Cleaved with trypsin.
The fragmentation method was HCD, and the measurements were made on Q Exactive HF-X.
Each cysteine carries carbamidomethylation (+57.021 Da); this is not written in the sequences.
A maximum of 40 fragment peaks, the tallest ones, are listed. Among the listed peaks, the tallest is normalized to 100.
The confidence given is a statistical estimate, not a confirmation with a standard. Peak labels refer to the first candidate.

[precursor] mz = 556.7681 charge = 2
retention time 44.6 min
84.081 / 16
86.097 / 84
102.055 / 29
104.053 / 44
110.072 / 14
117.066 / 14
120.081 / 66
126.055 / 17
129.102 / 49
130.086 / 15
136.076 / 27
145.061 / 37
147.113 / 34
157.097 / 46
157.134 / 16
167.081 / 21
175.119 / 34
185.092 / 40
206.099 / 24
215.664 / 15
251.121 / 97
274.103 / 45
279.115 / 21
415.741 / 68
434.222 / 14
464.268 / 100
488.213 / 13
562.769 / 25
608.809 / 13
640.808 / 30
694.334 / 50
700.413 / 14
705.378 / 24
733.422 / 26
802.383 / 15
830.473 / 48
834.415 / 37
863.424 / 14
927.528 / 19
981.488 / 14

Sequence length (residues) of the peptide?
10 residues.

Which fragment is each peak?
y1+ at 147.113 | y4+ at 434.222 | y7+ at 705.378 | y8+ at 834.415 | y9+ at 981.488 | b2+ at 279.115 | y1-H2O+ at 129.102 | y1-NH3+ at 130.086 | a2+ at 251.121 | imm. K-NH3 at 84.081 | imm. L/I at 86.097 | imm. E at 102.055 | imm. M at 104.053 | imm. F at 120.081

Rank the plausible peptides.
MFEGTLESAK [near certain, 99%]

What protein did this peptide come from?
protein disulfide-isomerase (Pdi5, D8LG24), residues 116 to 125.

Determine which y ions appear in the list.
y1, y4, y7, y8 and y9.

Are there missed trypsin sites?
None.

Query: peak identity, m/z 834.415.
It is y8+ at m/z 834.415: the last 8 residues (EGTLESAK), charge 1+.